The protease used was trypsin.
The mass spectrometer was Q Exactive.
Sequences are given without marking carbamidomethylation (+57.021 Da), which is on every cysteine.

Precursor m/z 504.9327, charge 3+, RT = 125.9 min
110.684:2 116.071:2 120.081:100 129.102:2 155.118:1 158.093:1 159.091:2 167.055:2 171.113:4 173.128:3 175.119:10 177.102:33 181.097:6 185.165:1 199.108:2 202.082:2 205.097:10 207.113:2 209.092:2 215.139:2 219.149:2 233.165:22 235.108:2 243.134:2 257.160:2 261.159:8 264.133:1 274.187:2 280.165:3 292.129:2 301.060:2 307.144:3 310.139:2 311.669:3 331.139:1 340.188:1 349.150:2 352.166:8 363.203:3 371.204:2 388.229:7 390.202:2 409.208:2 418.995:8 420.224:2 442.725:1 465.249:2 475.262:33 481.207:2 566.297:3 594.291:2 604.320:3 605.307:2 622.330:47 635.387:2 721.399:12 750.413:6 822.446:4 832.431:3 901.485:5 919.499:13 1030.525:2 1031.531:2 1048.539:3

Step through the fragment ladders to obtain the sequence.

The precursor, m/z 504.9327 with charge state 3+, has neutral mass 1511.776 Da.

Here is the y series, read from the C-terminus and starting from water plus a proton (19.018):
y1 175.119: +156.101 = R
y2 274.187: +99.068 = V
y3 388.229: +114.042 = N
y4 475.262: +87.033 = S
y5 622.330: +147.068 = F
y6 721.399: +99.069 = V
y7 822.446: +101.047 = T
y8 919.499: +97.053 = P
y9 1048.539: +129.040 = E
End of the y ladder to MH+: 464.24 = residues not identified by this step

With a proton (1.007) as the starting point, the b ladder from the N-terminus reads:
b2 205.097: +204.090 = perhaps F + G (order unknown)
b3 352.166: +147.069 = F
b4 465.249: +113.083 = L/I
b5 594.291: +129.042 = E

Putting the steps together: [204.090]FLEPTVFSNVR. This is not a full sequence. I and L are not distinguished.

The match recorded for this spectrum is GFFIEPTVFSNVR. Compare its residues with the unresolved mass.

GF weighs 204.090, for the gap of 204.090.
Peptide mass: 1511.777 Da (calculated).

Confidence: 99%
Fragment matches: imm. F 120.081, y1-NH3 158.093, internal-PT-CO 171.113, y1 175.119, a2 177.102, internal-PT-H2O 181.097, internal-PT 199.108, internal-SN 202.082, b2 205.097, internal-FS-CO 207.113, internal-IE-CO 215.139, internal-FI-CO 233.165, internal-FS 235.108, internal-IE 243.134, y2-NH3 257.160, internal-FI 261.159, y2 274.187, y5++ 311.669, internal-FSN-H2O 331.139, internal-IEP 340.188, internal-FSN 349.150, b3 352.166, y3-NH3 371.204, y3 388.229, internal-FIE 390.202, b4 465.249, y4 475.262, a5 566.297, b5 594.291, y5-H2O 604.320, y5-NH3 605.307, y5 622.330, y6 721.399, y7 822.446, y8-H2O 901.485, y8 919.499, y9-H2O 1030.525, y9-H2O isotope 1031.531, y9 1048.539